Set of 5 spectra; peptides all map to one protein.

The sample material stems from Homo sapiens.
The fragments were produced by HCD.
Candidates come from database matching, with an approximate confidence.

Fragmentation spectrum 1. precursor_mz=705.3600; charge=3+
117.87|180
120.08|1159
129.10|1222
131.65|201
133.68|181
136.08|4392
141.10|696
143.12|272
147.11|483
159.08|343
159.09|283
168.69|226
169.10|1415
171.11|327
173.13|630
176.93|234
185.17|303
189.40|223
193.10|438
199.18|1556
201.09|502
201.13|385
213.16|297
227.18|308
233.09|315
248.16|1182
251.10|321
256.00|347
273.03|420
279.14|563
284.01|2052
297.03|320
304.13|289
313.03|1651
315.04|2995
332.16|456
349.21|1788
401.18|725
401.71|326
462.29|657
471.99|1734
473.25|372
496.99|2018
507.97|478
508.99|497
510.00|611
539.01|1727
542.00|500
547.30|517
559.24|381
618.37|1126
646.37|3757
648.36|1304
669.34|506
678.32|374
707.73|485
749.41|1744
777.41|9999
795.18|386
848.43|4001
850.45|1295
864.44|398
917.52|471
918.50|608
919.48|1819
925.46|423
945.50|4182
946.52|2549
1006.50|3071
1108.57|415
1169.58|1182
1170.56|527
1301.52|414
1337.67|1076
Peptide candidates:
1. RGYLGVMPAYSAAEDALTTK [99%]
Marked peaks:
- 147.11: y1 +K
- 248.16: y2 +T
- 349.21: y3 +T
- 462.29: y4 +L
- 648.36: y6 +DA
- 848.43: y8 +AE
- 919.48: y9 +A
- 1006.50: y10 +S
- 1169.58: y11 +Y
- 547.30: b5
- 646.37: b6 +V
- 777.41: b7 +M
- 945.50: b9 +PA
- 473.25: b9²⁺
- 1108.57: b10 +Y
- 1337.67: b13 +SAA
- 669.34: b13²⁺
- 129.10: y1-H2O
- 925.46: b18-NH3²⁺
- 618.37: a6
- 749.41: a7
- 141.10: int PA-CO
- 143.12: int LG-CO
- 159.08: int SA
- 169.10: int PA
- 171.11: int LG
- 201.09: int AE
- 233.09: int YS-H2O
- 251.10: int YS
- 332.16: int PAY
- 136.08: Imm-Y

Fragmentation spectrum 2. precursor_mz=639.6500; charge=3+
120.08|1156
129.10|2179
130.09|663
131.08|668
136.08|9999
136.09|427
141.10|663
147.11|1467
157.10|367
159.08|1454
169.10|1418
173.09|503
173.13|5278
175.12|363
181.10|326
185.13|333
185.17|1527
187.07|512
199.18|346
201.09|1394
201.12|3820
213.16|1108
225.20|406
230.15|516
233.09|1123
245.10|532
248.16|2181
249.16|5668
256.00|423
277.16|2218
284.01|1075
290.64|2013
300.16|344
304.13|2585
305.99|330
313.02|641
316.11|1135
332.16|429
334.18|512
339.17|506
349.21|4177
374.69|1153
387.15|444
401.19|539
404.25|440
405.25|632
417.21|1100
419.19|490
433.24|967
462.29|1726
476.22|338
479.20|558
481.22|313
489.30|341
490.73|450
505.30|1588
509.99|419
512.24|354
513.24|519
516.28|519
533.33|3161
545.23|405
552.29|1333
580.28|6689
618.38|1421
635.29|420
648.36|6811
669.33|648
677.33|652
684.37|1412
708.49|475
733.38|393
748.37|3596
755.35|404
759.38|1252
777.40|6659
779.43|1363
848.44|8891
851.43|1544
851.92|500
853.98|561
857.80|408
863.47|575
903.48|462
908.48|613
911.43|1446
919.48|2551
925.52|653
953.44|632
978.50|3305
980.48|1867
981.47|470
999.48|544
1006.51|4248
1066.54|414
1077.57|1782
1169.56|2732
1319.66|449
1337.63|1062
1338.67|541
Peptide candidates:
1. YLGVM[Oxidation]PAYSAAEDALTTK [99%]
Marked peaks:
- 147.11: y1 +K
- 248.16: y2 +T
- 349.21: y3 +T
- 462.29: y4 +L
- 533.33: y5 +A
- 648.36: y6 +D
- 777.40: y7 +E
- 848.44: y8 +A
- 919.48: y9 +A
- 1006.51: y10 +S
- 1169.56: y11 +Y
- 669.33: y13²⁺ +PA
- 277.16: b2 +YL
- 334.18: b3 +G
- 433.24: b4 +V
- 580.28: b5 +M[Oxidation]
- 677.33: b6 +P
- 748.37: b7 +A
- 911.43: b8 +Y
- 129.10: y1-H2O
- 130.09: y1-NH3
- 230.15: y2-H2O
- 759.38: y7-H2O
- 1319.66: y13-H2O
- 516.28: b5-CH4SO
- 684.37: b7-CH4SO
- 249.16: a2
- 405.25: a4
- 552.29: a5
- 131.08: int SA-CO
- 141.10: int PA-CO
- 157.10: int GV
- 159.08: int SA
- 169.10: int PA
- 173.09: int AE-CO
- 185.13: int AL
- 187.07: int DA
- 201.09: int AE
- 245.10: int M[Oxidation]P
- 300.16: int DAL
- 304.13: int GVM[Oxidation]
- 316.11: int AED
- 332.16: int PAY
- 387.15: int AAED
- 401.19: int GVM[Oxidation]P
- 417.21: int LGVM[Oxidation]
- 419.19: int PAYS
- 479.20: int M[Oxidation]PAY
- 136.08: Imm-Y

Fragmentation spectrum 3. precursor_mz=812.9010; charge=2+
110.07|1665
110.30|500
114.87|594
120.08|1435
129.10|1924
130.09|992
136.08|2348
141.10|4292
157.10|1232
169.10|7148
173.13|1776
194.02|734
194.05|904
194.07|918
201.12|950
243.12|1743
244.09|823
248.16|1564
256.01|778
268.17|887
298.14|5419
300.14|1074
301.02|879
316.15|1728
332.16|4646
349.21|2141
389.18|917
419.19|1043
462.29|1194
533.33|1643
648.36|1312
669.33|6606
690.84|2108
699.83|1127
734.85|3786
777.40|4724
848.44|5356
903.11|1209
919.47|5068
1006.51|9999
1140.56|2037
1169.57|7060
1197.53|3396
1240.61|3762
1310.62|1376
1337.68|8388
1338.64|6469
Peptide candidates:
1. GVMPAYSAAEDALTTK [99%]
Marked peaks:
- 248.16: y2 +TK
- 349.21: y3 +T
- 462.29: y4 +L
- 533.33: y5 +A
- 648.36: y6 +D
- 777.40: y7 +E
- 848.44: y8 +A
- 919.47: y9 +A
- 1006.51: y10 +S
- 1169.57: y11 +Y
- 1240.61: y12 +A
- 1337.68: y13 +P
- 669.33: y13²⁺
- 734.85: y14²⁺ +M
- 157.10: b2 +GV
- 130.09: y1-NH3
- 129.10: a2
- 141.10: int PA-CO
- 169.10: int PA
- 300.14: int MPA
- 332.16: int PAY
- 419.19: int PAYS
- 136.08: Imm-Y

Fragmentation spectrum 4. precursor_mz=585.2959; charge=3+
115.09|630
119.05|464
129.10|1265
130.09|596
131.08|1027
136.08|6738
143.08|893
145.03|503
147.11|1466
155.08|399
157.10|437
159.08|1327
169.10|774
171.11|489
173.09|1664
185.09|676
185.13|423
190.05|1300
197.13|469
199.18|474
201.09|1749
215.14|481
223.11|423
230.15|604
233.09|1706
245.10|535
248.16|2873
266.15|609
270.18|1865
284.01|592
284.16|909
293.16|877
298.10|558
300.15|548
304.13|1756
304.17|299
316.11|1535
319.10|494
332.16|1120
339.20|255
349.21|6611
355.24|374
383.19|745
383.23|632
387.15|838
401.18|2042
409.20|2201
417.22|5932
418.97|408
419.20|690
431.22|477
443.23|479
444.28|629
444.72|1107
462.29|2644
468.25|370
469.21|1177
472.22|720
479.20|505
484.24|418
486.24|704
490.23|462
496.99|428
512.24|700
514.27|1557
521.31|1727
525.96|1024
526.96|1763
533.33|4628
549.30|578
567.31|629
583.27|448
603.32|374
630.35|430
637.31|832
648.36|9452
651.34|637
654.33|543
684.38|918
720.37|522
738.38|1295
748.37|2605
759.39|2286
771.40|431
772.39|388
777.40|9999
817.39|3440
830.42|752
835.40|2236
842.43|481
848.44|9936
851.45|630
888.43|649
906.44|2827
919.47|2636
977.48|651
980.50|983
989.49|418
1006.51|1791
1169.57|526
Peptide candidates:
1. LGVM[Oxidation]PAYSAAEDALTTK [99%]
Marked peaks:
- 147.11: y1 +K
- 248.16: y2 +T
- 349.21: y3 +T
- 462.29: y4 +L
- 533.33: y5 +A
- 648.36: y6 +D
- 777.40: y7 +E
- 848.44: y8 +A
- 919.47: y9 +A
- 1006.51: y10 +S
- 1169.57: y11 +Y
- 171.11: b2 +LG
- 270.18: b3 +V
- 417.22: b4 +M[Oxidation]
- 514.27: b5 +P
- 748.37: b7 +AY
- 835.40: b8 +S
- 906.44: b9 +A
- 977.48: b10 +A
- 129.10: y1-H2O
- 130.09: y1-NH3
- 230.15: y2-H2O
- 444.28: y4-H2O
- 630.35: y6-H2O
- 759.39: y7-H2O
- 830.42: y8-H2O
- 521.31: b6-CH4SO
- 684.38: b7-CH4SO
- 771.40: b8-CH4SO
- 817.39: b8-H2O
- 888.43: b9-H2O
- 720.37: a7
- 115.09: int AA-CO
- 131.08: int SA-CO
- 143.08: int AA
- 157.10: int GV
- 159.08: int SA
- 169.10: int PA
- 173.09: int AE-CO
- 185.13: int AL
- 197.13: int LT-H2O
- 201.09: int AE
- 215.14: int LT
- 245.10: int M[Oxidation]P
- 300.15: int DAL
- 304.13: int GVM[Oxidation]
- 332.16: int PAY
- 387.15: int AAED
- 479.20: int M[Oxidation]PAY
- 490.23: int PAYSA
- 136.08: Imm-Y

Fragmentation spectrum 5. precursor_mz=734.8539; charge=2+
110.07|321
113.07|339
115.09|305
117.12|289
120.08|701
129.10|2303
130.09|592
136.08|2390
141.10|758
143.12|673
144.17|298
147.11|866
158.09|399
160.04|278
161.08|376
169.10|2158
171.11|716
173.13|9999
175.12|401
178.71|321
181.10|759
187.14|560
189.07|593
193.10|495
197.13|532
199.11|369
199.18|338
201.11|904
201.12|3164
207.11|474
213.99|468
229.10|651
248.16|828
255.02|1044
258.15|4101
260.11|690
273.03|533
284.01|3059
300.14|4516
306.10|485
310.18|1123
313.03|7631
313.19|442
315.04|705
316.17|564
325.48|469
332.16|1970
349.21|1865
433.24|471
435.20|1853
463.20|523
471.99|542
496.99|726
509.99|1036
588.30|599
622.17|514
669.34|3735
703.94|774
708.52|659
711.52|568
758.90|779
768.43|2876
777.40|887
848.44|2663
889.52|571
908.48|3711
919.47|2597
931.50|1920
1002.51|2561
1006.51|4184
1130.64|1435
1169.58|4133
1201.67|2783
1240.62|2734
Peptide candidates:
1. MPAYSAAEDALTTK [99%]
Marked peaks:
- 147.11: y1 +K
- 248.16: y2 +T
- 349.21: y3 +T
- 777.40: y7
- 848.44: y8 +A
- 919.47: y9 +A
- 1006.51: y10 +S
- 1169.58: y11 +Y
- 1240.62: y12 +A
- 669.34: y13²⁺ +P
- 229.10: b2 +MP
- 300.14: b3 +A
- 463.20: b4 +Y
- 129.10: y1-H2O
- 130.09: y1-NH3
- 201.11: a2
- 435.20: a4
- 332.16: int PAY
- 136.08: Imm-Y

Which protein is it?
Ketimine reductase mu-crystallin (CRYM, Q14894).

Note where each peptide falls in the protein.
RGYLGVMPAYSAAEDALTTK (56-75), YLGVMPAYSAAEDALTTK (58-75), LGVMPAYSAAEDALTTK (59-75), GVMPAYSAAEDALTTK (60-75), MPAYSAAEDALTTK (62-75).

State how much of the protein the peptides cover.
20 of 314 residues (6%).